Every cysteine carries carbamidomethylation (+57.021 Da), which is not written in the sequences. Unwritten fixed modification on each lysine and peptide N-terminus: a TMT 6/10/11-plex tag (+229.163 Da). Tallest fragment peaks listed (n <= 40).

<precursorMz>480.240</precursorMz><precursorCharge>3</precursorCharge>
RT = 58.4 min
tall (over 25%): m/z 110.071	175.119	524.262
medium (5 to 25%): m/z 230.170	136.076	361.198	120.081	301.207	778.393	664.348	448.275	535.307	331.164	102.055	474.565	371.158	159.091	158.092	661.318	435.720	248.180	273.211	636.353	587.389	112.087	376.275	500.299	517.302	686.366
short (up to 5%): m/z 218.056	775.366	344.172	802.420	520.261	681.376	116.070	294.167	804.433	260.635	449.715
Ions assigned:
* 110.071 = imm(H)
* 175.119 = y1
* 524.262 = y3
* 230.170 = tag ion
* 136.076 = imm(Y)
* 361.198 = y2
* 120.081 = imm(F)
* 301.207 = b1
* 778.393 = b5
* 664.348 = b4
* 448.275 = b2
* 535.307 = b3
* 331.164 = y4++
* 102.055 = imm(E)
* 474.565 = prec-NH3+++
* 159.091 = imm(W)
* 158.092 = y1-NH3
* 661.318 = y4
* 273.211 = a1
* 636.353 = a4
* 112.087 = imm(R-NH3)
* 775.366 = y5
* 344.172 = y2-NH3
* 449.715 = b6-NH3++
Best match: AFSENHYWR
Confidence: 99%
Alternatives: none found
Modified residues: only the fixed ones; Formula: C64[13C]4H92N17[15N]O17; Matched intensity: 82%; Cleavages seen: 8 of 8; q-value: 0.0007; Precursor neutral mass: 1437.698 Da

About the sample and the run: The sample material stems from Bos taurus. Sample conditions: material: serum; time: 12-24 h after calving; mixed groups: retained placenta and physiologic puerperium samples plus pooled internal standard. Enzyme used for proteolysis: trypsin. For these measurements the instrument was Q Exactive.